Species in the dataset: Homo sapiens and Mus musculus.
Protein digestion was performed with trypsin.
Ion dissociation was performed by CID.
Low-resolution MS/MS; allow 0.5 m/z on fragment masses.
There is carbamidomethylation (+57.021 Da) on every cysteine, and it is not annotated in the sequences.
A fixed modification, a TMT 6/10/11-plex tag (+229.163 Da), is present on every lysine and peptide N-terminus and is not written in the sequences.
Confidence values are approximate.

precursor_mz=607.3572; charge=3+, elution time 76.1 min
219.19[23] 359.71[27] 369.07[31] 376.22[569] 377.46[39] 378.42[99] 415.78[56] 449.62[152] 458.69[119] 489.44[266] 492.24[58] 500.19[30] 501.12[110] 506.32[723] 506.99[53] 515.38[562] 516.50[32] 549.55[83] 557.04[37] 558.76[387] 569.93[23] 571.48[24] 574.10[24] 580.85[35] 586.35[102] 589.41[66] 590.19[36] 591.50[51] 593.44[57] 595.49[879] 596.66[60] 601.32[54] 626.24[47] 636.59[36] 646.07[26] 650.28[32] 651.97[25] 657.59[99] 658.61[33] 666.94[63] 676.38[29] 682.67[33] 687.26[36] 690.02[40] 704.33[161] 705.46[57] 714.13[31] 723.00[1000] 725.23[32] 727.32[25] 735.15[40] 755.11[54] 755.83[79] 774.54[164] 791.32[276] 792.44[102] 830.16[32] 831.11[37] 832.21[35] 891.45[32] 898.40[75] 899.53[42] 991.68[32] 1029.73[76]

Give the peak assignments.
y1 376.22
b6-H2O++ 449.62
b6++ 458.69
y2 489.44
b7-H2O++ 506.32
b7++ 515.38
b8++ 558.76
y8++ 569.93
y3-NH3 586.35
b10-H2O++ 657.59
y4 704.33
y4 iso1 705.46
b11++ 723.00
y5-NH3 774.54
y5 791.32
y5 iso1 792.44
y7 991.68
b7 1029.73

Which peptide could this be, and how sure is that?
{"EPLLM(ox)SISTNLK": "99%"}

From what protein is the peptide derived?
CCR4-NOT transcription complex subunit 1 (CNOT1, A5YKK6, Homo sapiens), residues 1459 to 1470 (other genes whose proteins hold it: 1).